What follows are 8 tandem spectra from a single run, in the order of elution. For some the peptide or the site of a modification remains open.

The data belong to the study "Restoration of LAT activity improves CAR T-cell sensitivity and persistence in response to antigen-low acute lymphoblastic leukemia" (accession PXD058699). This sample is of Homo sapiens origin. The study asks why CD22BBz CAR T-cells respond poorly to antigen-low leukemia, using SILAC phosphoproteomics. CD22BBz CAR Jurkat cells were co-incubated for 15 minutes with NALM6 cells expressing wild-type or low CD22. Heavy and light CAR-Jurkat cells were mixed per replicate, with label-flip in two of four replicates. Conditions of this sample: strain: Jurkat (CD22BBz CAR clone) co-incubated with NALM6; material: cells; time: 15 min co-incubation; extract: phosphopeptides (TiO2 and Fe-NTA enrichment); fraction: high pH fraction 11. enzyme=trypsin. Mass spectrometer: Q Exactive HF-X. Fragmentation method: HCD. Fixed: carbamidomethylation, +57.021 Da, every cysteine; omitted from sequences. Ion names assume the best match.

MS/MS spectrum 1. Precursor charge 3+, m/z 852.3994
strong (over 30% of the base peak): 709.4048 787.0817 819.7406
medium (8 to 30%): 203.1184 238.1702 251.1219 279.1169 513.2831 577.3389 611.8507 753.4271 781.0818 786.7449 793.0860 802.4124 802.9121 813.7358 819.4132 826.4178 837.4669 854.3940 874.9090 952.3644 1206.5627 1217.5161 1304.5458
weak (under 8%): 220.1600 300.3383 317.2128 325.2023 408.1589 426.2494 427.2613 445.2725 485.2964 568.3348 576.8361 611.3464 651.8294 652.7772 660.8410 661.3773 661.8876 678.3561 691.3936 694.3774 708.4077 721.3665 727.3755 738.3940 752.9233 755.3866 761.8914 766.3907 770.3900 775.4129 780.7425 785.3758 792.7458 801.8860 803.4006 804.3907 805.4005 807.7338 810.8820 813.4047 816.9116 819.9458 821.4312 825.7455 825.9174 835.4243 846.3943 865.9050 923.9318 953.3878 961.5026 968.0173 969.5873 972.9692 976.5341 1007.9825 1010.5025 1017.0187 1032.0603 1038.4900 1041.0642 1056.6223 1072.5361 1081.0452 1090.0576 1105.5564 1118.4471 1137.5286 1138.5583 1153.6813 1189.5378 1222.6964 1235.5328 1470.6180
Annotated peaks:
mz,ion
238.1702,y(2) +SK[Label:2H(4)]
325.2023,y(3) +S
426.2494,y(4) +T
513.2831,y(5) +S
709.4048,y(7) +PV
837.4669,y(8) +Q
969.5873,y(9) +K[Label:2H(4)]
485.2964,y(9)++
1056.6223,y(10) +S
1153.6813,y(11) +P
577.3389,y(11)++
660.8410,y(12)++ +S[Phospho]
802.4124,y(15)++ +PSV
1010.5025,y(18)++ +SR[Label:13C(6)]S[Phospho]
279.1169,b(2) +FM
408.1589,b(3) +E
785.3758,b(6) +QSR[Label:13C(6)]
952.3644,b(7) +S[Phospho]
1235.5328,b(10) +PSV
220.1600,y(2)-H2O
691.3936,y(7)-H2O
568.3348,y(11)-H2O++
1222.6964,y(12)-H3PO4
611.8507,y(12)-H3PO4++
651.8294,y(12)-H2O++
661.3773,y(13)-H3PO4++
753.4271,y(15)-H3PO4++
961.5026,y(18)-H3PO4++
1090.0576,y(20)-H3PO4++
854.3940,b(7)-H3PO4
1038.4900,b(9)-H3PO4
1118.4471,b(9)-H2O
1137.5286,b(10)-H3PO4
1217.5161,b(10)-H2O
1304.5458,b(11)-H3PO4
652.7772,b(11)-H3PO4++
810.8820,b(14)-H3PO4++
874.9090,b(15)-H3PO4++
972.9692,b(17)-H3PO4++
251.1219,a(2)
819.7406,precursor-H3PO4+++
846.3943,precursor-H2O+++
317.2128,int PSK[Label:2H(4)]
445.2725,int PSK[Label:2H(4)]Q
802.9121,y(15)++ isotope
Suggested sequence: FMEQSR[Label:13C(6)]S[Phospho]PSVS[Phospho]PSK[Label:2H(4)]QPVSTSSK[Label:2H(4)] (0.95)
Calculated monoisotopic mass: 2554.1723 Da; Backbone bonds with an ion: 15 of 21

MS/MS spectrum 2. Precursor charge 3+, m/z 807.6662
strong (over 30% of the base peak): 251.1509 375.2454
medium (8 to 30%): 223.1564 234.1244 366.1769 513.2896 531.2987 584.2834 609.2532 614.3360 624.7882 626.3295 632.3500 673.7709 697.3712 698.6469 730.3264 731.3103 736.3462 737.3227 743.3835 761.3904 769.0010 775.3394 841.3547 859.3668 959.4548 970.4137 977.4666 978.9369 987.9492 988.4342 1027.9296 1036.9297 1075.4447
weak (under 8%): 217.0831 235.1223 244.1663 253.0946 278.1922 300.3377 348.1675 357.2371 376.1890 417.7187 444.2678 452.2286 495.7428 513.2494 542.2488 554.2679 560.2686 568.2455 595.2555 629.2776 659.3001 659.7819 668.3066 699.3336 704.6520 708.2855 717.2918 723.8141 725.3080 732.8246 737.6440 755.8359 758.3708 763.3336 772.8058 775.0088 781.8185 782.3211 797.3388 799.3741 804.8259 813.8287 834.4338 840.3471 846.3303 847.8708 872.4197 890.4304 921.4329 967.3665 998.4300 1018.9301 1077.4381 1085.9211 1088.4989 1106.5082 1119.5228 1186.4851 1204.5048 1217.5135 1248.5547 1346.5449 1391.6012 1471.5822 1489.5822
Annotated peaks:
mz,ion
278.1922,y(2) +PR[Label:13C(6)]
375.2454,y(3) +P
542.2488,y(4) +S[Phospho]
629.2776,y(5) +S
730.3264,y(6) +T
859.3668,y(7) +E
1075.4447,y(9) +SE
1204.5048,y(10) +E
1085.9211,y(18)++
251.1509,b(2) +LH
366.1769,b(3) +D
513.2494,b(4) +F
626.3295,b(5) +L
697.3712,b(6) +A
834.4338,b(7) +H
417.7187,b(7)++
1217.5135,b(10) +S[Phospho]SE
609.2532,b(10)++
1346.5449,b(11) +E
673.7709,b(11)++
717.2918,b(12)++ +S
781.8185,b(13)++ +E
846.3303,b(14)++ +E
357.2371,y(3)-H2O
444.2678,y(4)-H3PO4
531.2987,y(5)-H3PO4
632.3500,y(6)-H3PO4
761.3904,y(7)-H3PO4
841.3547,y(7)-H2O
890.4304,y(8)-H3PO4
970.4137,y(8)-H2O
977.4666,y(9)-H3PO4
1106.5082,y(10)-H3PO4
1186.4851,y(10)-H2O
1489.5822,y(13)-H3PO4
813.8287,y(14)-H3PO4++
1036.9297,y(18)-H3PO4++
348.1675,b(3)-H2O
452.2286,b(8)-H3PO4++
495.7428,b(9)-H3PO4++
1119.5228,b(10)-H3PO4
560.2686,b(10)-H3PO4++
1248.5547,b(11)-H3PO4
624.7882,b(11)-H3PO4++
668.3066,b(12)-H3PO4++
708.2855,b(12)-H2O++
732.8246,b(13)-H3PO4++
772.8058,b(13)-H2O++
797.3388,b(14)-H3PO4++
847.8708,b(15)-H3PO4++
223.1564,a(2)
775.0088,precursor-H3PO4+++
217.0831,int SE
253.0946,int HD
376.1890,int DFL
782.3211,b(13)++ isotope
Suggested sequence: LHDFLAHS[Phospho]SEESEETSS[Phospho]PPR[Label:13C(6)] (0.95)
Calculated monoisotopic mass: 2419.9666 Da; Backbone bonds with an ion: 15 of 19

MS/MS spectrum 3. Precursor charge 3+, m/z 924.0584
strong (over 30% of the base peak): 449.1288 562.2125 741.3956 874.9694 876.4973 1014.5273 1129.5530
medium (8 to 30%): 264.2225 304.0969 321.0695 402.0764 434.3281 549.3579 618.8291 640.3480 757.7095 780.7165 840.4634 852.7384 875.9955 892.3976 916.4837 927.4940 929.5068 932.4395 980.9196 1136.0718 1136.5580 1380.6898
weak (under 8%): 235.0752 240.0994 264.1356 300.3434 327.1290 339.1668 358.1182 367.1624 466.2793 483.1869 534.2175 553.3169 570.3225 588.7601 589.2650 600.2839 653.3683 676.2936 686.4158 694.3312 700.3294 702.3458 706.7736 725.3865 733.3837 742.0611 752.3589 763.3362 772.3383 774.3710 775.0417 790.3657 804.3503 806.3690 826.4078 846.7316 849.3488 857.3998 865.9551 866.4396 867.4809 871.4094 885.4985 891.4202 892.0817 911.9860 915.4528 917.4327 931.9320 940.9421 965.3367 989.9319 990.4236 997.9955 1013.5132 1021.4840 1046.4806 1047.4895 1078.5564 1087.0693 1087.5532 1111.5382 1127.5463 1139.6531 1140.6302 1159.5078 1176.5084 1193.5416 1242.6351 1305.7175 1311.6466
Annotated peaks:
mz,ion
264.2225,y(2) +IK[Label:2H(4)]
466.2793,y(4) +SD
553.3169,y(5) +S
640.3480,y(6) +S
741.3956,y(7) +T
840.4634,y(8) +V
927.4940,y(9) +S
1014.5273,y(10) +S
1129.5530,y(11) +D
1242.6351,y(12) +L
321.0695,b(2) +CC
449.1288,b(3) +Q
562.2125,b(4) +L
694.3312,b(5) +K[Label:2H(4)]
1111.5382,y(11)-H2O
989.9319,y(20)-H3PO4++
1176.5084,b(11)-H3PO4
588.7601,b(11)-H3PO4++
534.2175,a(4)
327.1290,int PGGD
589.2650,b(11)-H3PO4++ isotope
Suggested sequence: CCQLK[Label:2H(4)]PGGDS[Phospho]SS[Phospho]SLDSSVTSSSDIK[Label:2H(4)] (0.35) or CCQLK[Label:2H(4)]PGGDS[Phospho]SSS[Phospho]LDSSVTSSSDIK[Label:2H(4)] (0.35) or CCQLK[Label:2H(4)]PGGDSS[Phospho]S[Phospho]SLDSSVTSSSDIK[Label:2H(4)] (0.10) or CCQLK[Label:2H(4)]PGGDSS[Phospho]SS[Phospho]LDSSVTSSSDIK[Label:2H(4)] (0.10)
Too few site-determining ions to place the modification firmly.

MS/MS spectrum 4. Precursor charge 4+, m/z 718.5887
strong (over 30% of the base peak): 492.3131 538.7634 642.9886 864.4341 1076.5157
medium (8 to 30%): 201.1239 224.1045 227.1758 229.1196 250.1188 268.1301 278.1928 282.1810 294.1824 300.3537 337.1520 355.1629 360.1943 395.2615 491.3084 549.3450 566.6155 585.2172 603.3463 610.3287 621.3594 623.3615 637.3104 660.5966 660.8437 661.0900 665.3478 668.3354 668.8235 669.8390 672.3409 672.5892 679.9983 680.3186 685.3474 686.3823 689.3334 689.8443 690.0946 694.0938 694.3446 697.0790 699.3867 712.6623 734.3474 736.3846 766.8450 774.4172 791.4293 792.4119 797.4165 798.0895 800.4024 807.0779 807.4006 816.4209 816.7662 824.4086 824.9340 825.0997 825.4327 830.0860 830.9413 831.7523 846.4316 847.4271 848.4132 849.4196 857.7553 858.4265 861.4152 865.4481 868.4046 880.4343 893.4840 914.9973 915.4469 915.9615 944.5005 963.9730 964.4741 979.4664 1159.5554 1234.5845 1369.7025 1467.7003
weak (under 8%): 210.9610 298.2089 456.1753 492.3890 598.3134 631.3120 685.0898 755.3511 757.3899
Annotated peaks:
mz,ion
298.2089,y(2) +FK[Label:2H(4)]
395.2615,y(3) +P
492.3131,y(4) +P
621.3594,y(5) +E
736.3846,y(6) +D
864.4341,y(7) +Q
979.4664,y(8) +D
1076.5157,y(9) +P
538.7634,y(9)++
734.3474,y(12)++ +PLT[Phospho]
800.4024,y(13)++ +K[Label:2H(4)]
807.0779,y(20)+++
712.6623,b(18)+++
603.3463,y(5)-H2O
846.4316,y(7)-H2O
847.4271,y(7)-NH3
1159.5554,y(10)-H3PO4
1369.7025,y(12)-H3PO4
685.3474,y(12)-H3PO4++
824.9340,y(14)-H3PO4++
893.4840,y(15)-H3PO4++
268.1301,b(3)-H3PO4
355.1629,b(4)-H3PO4
849.4196,b(15)-H3PO4++
694.0938,precursor-H3PO4++++
456.1753,int PDQD
585.2172,int PDQDE
694.3446,precursor-H3PO4++++ isotope
Suggested sequence: S[Phospho]PTSPSHLTHFK[Label:2H(4)]PLT[Phospho]PDQDEPPFK[Label:2H(4)] (0.50) or SPTS[Phospho]PSHLTHFK[Label:2H(4)]PLT[Phospho]PDQDEPPFK[Label:2H(4)] (0.25) or SPTSPSHLT[Phospho]HFK[Label:2H(4)]PLT[Phospho]PDQDEPPFK[Label:2H(4)] (0.10) or SPTSPS[Phospho]HLTHFK[Label:2H(4)]PLT[Phospho]PDQDEPPFK[Label:2H(4)] (0.05)
Too few site-determining ions to place the modification firmly.

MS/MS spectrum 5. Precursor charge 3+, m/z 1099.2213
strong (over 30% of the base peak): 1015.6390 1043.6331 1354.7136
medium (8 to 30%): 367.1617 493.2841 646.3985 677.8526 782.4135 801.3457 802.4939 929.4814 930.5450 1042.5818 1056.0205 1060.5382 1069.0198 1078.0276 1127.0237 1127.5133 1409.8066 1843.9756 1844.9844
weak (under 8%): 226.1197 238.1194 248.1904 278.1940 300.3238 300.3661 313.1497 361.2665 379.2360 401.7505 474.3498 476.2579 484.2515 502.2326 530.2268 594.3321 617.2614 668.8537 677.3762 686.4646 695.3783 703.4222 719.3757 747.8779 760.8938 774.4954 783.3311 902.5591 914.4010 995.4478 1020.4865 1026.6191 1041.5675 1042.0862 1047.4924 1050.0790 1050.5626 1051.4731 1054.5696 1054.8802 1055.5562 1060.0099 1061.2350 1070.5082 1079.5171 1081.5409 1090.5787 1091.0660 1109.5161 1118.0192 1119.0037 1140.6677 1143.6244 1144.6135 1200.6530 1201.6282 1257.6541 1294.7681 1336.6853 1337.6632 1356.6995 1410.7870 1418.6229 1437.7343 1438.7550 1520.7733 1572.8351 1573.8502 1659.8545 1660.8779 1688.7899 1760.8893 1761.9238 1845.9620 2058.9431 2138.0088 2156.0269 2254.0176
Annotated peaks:
mz,ion
493.2841,y(5)
594.3321,y(6) +T
695.3783,y(7) +T
782.4135,y(8) +S
929.4814,y(9) +F
1042.5818,y(10) +L
1143.6244,y(11) +T
1200.6530,y(12) +G
1257.6541,y(13) +G
1354.7136,y(14) +P
677.8526,y(14)++
2058.9431,y(20)
1127.0237,y(22)++ +PP
361.2665,b(3) +R[Label:13C(6)]VV
474.3498,b(4) +L
646.3985,b(6) +GD
703.4222,b(7) +G
802.4939,b(8) +V
401.7505,b(8)++
930.5450,b(9) +Q
1043.6331,b(10) +L
1140.6677,b(11) +P
1294.7681,b(13) +PG
1409.8066,b(14) +D
1572.8351,b(15) +Y
1659.8545,b(16) +S
476.2579,y(5)-NH3
677.3762,y(7)-H2O
1336.6853,y(14)-H2O
1337.6632,y(14)-NH3
668.8537,y(14)-H2O++
1437.7343,y(15)-H3PO4
719.3757,y(15)-H3PO4++
1078.0276,y(22)-H3PO4++
1118.0192,y(22)-H2O++
1026.6191,b(10)-NH3
1843.9756,b(18)-H3PO4
774.4954,a(8)
902.5591,a(9)
1015.6390,a(10)
313.1497,int PGGT
367.1617,int PPGD
530.2268,int PPGDY
617.2614,int PPGDYS
1573.8502,b(15) isotope
1844.9844,b(18)-H3PO4 isotope
Suggested sequence: R[Label:13C(6)]VVLGDGVQLPPGDYSTT[Phospho]PGGTLFSTTPGGTR[Label:13C(6)] (0.90) or R[Label:13C(6)]VVLGDGVQLPPGDYS[Phospho]TTPGGTLFSTTPGGTR[Label:13C(6)] (0.05)
Too few site-determining ions to place the modification firmly.
Calculated monoisotopic mass: 3294.6324 Da; Backbone bonds with an ion: 23 of 31

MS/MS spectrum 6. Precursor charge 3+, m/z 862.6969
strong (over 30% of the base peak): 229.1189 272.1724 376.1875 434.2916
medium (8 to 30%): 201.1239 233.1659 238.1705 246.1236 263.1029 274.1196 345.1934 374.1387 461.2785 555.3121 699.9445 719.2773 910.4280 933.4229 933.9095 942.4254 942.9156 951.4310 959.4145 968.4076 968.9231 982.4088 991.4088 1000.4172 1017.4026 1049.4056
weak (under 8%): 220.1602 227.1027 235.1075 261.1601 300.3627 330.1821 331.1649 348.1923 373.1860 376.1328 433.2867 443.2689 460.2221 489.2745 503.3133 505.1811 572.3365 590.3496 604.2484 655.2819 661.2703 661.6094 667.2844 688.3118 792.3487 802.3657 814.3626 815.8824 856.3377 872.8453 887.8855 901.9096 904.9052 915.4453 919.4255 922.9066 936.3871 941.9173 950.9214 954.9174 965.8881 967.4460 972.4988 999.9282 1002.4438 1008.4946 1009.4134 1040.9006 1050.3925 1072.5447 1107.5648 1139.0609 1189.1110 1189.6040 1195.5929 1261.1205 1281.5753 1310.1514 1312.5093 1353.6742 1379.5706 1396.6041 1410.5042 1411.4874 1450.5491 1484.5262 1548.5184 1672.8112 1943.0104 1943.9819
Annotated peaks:
mz,ion
238.1705,y(2) +SK[Label:2H(4)]
434.2916,y(4) +PV
802.3657,y(7) +NSS[Phospho]
915.4453,y(8) +L
1049.4056,y(17)++
229.1189,b(2) +LD
376.1875,b(3) +F
489.2745,b(4) +L
220.1602,y(2)-H2O
503.3133,y(5)-H3PO4
590.3496,y(6)-H3PO4
1000.4172,y(17)-H3PO4++
1017.4026,y(17)-CH4SO++
1040.9006,y(17)-NH3++
201.1239,a(2)
348.1923,a(3)
461.2785,a(4)
374.1387,int PEM[Oxidation]
505.1811,int PEM[Oxidation]M
604.2484,int PEM[Oxidation]MV
719.2773,int PEM[Oxidation]MVD
Suggested sequence: LDFLPEM[Oxidation]MVDHCS[Phospho]LNSS[Phospho]PVSK[Label:2H(4)] (0.80) or LDFLPEMM[Oxidation]VDHCS[Phospho]LNS[Phospho]SPVSK[Label:2H(4)] (0.10) or LDFLPEM[Oxidation]MVDHCS[Phospho]LNS[Phospho]SPVSK[Label:2H(4)] (0.10)
Too few site-determining ions to place the modification firmly.

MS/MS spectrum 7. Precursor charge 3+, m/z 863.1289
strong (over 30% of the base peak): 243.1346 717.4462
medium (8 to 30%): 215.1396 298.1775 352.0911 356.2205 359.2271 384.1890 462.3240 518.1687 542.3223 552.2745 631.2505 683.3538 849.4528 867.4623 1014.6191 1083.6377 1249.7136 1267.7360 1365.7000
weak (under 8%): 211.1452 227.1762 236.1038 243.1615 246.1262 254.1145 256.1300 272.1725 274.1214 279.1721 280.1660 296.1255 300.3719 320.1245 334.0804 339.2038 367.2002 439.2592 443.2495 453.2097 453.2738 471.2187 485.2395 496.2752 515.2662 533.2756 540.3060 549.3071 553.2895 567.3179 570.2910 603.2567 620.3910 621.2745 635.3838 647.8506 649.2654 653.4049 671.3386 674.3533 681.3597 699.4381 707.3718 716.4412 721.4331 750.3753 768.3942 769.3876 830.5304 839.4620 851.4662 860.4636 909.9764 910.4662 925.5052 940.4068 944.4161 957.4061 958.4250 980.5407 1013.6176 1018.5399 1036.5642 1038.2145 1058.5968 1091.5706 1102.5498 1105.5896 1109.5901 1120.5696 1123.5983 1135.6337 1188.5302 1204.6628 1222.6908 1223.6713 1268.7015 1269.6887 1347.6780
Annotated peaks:
mz,ion
462.3240,y(4)
620.3910,y(6) +GT
717.4462,y(7) +P
359.2271,y(7)++
830.5304,y(8) +I
1014.6191,y(10) +PS
1365.7000,y(13) +PSS[Phospho]
683.3538,y(13)++
243.1346,b(2) +IE
356.2205,b(3) +I
453.2738,b(4) +P
1036.5642,b(10)
1123.5983,b(11) +S
699.4381,y(7)-H2O
1083.6377,y(11)-H3PO4
542.3223,y(11)-H3PO4++
1267.7360,y(13)-H3PO4
1347.6780,y(13)-H2O
674.3533,y(13)-H2O++
910.4662,y(18)-H2O++
635.3838,b(6)-H2O
1105.5896,b(11)-H2O
1204.6628,b(12)-H2O
215.1396,a(2)
211.1452,int IP
256.1300,int PTG
280.1660,int PVT-H2O
298.1775,int PVT
334.0804,int PSS[Phospho]-H2O
352.0911,int PSS[Phospho]
384.1890,int PTGQ
439.2592,int EIPV
471.2187,int PTGQS
496.2752,int PVTPT
567.3179,int PGTPTL
570.2910,int PTGQSV
649.2654,int PSS[Phospho]PSI
Suggested sequence: IEIPVTPTGQSVPSS[Phospho]PSIPGTPTLK[Label:2H(4)] (0.98)
Calculated monoisotopic mass: 2586.3496 Da; Backbone bonds with an ion: 11 of 24

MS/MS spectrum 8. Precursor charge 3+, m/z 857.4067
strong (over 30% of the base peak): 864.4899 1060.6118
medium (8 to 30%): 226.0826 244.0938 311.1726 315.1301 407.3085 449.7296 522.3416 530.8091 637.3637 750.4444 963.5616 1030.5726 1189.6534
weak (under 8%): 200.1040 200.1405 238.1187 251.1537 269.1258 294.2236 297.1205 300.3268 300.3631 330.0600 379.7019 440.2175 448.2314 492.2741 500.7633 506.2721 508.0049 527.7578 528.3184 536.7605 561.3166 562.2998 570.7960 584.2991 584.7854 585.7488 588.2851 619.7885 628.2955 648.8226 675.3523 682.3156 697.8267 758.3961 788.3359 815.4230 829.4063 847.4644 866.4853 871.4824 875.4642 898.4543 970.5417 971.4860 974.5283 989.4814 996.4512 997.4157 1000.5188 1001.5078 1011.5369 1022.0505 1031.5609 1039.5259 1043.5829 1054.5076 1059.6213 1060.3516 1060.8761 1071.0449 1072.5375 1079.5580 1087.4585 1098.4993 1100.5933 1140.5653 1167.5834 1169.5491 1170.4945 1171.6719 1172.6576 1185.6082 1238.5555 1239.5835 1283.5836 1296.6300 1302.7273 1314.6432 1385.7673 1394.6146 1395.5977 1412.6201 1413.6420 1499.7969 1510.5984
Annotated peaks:
mz,ion
294.2236,y(2) +IR[Label:13C(6)]
407.3085,y(3) +L
637.3637,y(5) +DD
750.4444,y(6) +I
864.4899,y(7) +N
963.5616,y(8) +V
1060.6118,y(9) +P
530.8091,y(9)++
1189.6534,y(10) +E
1302.7273,y(11) +I
1079.5580,y(18)++
1087.4585,b(10)
1510.5984,b(13) +T[Phospho]IE
847.4644,y(7)-NH3
1043.5829,y(9)-NH3
1385.7673,y(12)-H3PO4
1030.5726,y(18)-H3PO4++
1071.0449,y(18)-NH3++
244.0938,b(3)-H3PO4
315.1301,b(4)-H3PO4
989.4814,b(10)-H3PO4
1170.4945,b(11)-H3PO4
585.7488,b(11)-H3PO4++
1283.5836,b(12)-H3PO4
1412.6201,b(13)-H3PO4
311.1726,int PNV
440.2175,int EPVN
448.2314,int PNVH
561.3166,int PNVHI
Suggested sequence: SS[Phospho]SAPNVHINT[Phospho]IEPVNIDDLIR[Label:13C(6)] (0.35) or S[Phospho]SSAPNVHINT[Phospho]IEPVNIDDLIR[Label:13C(6)] (0.35) or SSS[Phospho]APNVHINT[Phospho]IEPVNIDDLIR[Label:13C(6)] (0.25)
Too few site-determining ions to place the modification firmly.